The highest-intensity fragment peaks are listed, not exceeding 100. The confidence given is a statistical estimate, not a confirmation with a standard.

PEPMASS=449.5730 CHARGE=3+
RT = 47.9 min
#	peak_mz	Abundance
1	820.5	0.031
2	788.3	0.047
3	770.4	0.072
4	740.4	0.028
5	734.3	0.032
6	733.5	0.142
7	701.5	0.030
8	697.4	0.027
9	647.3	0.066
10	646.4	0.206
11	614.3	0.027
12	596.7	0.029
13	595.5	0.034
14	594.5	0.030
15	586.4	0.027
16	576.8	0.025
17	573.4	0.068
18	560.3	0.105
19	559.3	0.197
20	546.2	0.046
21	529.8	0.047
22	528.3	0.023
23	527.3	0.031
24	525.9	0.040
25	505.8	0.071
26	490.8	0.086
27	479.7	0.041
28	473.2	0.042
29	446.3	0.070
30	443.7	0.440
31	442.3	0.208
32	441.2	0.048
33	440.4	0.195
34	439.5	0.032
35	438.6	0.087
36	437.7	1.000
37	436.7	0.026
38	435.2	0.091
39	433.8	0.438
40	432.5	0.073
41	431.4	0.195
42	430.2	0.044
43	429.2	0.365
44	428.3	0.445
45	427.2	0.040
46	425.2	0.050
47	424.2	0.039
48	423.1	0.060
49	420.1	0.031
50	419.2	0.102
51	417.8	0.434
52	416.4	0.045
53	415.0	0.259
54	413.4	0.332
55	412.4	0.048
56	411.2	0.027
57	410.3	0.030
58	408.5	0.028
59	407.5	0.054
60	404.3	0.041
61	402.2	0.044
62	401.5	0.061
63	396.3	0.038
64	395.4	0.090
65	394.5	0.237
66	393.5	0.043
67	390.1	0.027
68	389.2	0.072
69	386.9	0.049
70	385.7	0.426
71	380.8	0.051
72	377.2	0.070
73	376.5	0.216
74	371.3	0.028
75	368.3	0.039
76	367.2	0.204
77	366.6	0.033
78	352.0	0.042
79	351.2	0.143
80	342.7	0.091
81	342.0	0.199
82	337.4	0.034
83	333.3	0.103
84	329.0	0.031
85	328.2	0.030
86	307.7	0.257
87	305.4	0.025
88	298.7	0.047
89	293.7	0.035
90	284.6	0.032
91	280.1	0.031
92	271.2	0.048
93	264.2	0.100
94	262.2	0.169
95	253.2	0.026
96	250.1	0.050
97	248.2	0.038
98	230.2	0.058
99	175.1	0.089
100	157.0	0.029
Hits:
  (+229.16)-HC(+57.02)SSSIGTIR	confident
PTMs: a TMT 6/10/11-plex tag on the N-terminus and carbamidomethylation on C2
Mass error: -0.3 ppm
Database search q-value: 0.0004
Peak identities:
* 175.1 = y1
* 264.2 = b2²⁺
* 307.7 = b3²⁺
* 351.2 = b4²⁺
* 367.2 = b1 or y7²⁺
* 385.7 = b5-H2O²⁺
* 389.2 = y3
* 394.5 = b5²⁺
* 428.3 = y4-H2O
* 442.3 = b6-H2O²⁺
* 443.7 = parent-H2O³⁺
* 446.3 = y4
* 490.8 = y9²⁺
* 527.3 = b2
* 559.3 = y5
* 614.3 = b3
* 646.4 = y6
* 647.3 = y6 13C
* 701.5 = b4
* 733.5 = y7
* 734.3 = y7 13C
* 788.3 = b5
* 820.5 = y8

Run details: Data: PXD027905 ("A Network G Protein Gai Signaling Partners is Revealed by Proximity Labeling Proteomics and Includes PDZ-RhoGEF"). organism=Homo sapiens. The digestion used trypsin. Note that the data were acquired on Orbitrap Fusion with CID fragmentation. Fragment tolerance: 0.5 m/z.